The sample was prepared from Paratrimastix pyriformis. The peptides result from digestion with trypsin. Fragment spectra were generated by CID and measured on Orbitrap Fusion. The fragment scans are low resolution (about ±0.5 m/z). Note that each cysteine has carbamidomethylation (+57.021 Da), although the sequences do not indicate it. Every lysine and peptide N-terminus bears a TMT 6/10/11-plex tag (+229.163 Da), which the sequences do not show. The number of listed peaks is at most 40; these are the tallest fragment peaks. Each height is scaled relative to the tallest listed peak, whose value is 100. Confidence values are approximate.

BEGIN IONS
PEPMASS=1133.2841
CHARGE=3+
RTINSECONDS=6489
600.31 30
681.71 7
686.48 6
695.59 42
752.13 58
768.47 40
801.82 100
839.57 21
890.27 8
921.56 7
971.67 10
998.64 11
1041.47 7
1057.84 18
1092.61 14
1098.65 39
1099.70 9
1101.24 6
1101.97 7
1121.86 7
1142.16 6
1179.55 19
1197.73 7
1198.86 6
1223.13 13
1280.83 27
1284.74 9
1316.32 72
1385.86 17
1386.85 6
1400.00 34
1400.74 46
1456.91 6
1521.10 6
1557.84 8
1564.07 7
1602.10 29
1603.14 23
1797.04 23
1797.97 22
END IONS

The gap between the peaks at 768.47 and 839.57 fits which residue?
The gap amounts to 71.10; the matching residue is alanine (A) at residue mass 71.04.

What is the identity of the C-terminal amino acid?
Arginine, R.

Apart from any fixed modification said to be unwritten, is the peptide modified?
No modifications to list.

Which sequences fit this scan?
- KVPTQTFEIVPAATATSVGSDAPAPGSSPR | 99%

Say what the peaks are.
y6 600.31, y8 768.47, y9 839.57, y11 1041.47, y12 1098.65, y13 1197.73, y14 1284.74, y15 1385.86, y16 1456.91, y17 1557.84, y20 1797.04, b8++ 695.59, b9++ 752.13, b10 1602.10, b10++ 801.82, b14++ 971.67, b16++ 1057.84, b17++ 1101.24, b19++ 1179.55, b20++ 1223.13, b24++ 1400.00, b28++ 1564.07, y20-H2O++ 890.27, b17-H2O++ or b17-NH3++ 1092.61, y12 isotope 1099.70, y13 isotope 1198.86, y15 isotope 1386.85, b10 isotope 1603.14, y20 isotope 1797.97

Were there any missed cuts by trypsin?
1 altogether: after K1.

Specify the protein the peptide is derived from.
RRM domain-containing protein (PAPYR_5114, A0ABQ8UIK3), residues 116 to 145.